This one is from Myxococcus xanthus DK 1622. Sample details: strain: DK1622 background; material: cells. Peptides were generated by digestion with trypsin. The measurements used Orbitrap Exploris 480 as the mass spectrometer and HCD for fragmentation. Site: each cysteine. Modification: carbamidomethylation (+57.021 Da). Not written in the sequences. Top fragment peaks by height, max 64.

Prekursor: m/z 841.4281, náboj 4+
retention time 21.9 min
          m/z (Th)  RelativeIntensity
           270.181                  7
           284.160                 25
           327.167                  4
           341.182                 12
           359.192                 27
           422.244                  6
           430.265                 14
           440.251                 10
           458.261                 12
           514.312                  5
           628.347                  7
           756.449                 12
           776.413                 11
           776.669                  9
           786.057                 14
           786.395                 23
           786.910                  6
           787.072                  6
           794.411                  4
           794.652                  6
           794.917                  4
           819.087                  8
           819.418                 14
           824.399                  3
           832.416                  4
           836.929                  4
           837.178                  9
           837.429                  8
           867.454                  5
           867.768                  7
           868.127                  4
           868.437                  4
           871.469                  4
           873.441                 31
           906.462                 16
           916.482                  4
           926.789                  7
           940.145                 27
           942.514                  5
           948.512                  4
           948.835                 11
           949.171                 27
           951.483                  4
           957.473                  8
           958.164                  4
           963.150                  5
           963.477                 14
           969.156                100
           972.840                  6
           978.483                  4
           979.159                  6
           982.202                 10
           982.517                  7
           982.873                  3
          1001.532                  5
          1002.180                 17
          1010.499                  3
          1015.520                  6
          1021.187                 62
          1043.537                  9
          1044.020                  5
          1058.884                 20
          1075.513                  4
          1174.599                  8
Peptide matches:
1) STLGVSTVYVGGRPSGSADHFLMTADKNPNRK [75%]
2) STLGVSTVYVGGRPSGAADHFLM[Oxidation]TADKNPNRK [25%]
Neutral mass: 3361.683 Da
What each peak is (first sequence): 514.312: y4 | 628.347: y5 | 756.449: y6 | 871.469: y7 | 942.514: y8 | 1174.599: y10 | 786.395: y13++ | 951.483: y17++ | 786.057: y22+++ | 819.087: y23+++ | 873.441: y24+++ | 906.462: y25+++ | 940.145: y26+++ | 969.156: y27+++ | 1002.180: y28+++ | 1021.187: y29+++ | 1058.884: y30+++ | 359.192: b4 | 458.261: b5 | 284.160: b3-H2O | 341.182: b4-H2O | 440.251: b5-H2O | 794.411: b17-H2O++ | 794.917: b17-NH3++ | 430.265: a5 | 836.929: parent-H2O++++ | 837.178: parent-NH3++++ | 270.181: internal LGV | 819.418: y23+++ isotope | 837.429: parent-NH3++++ isotope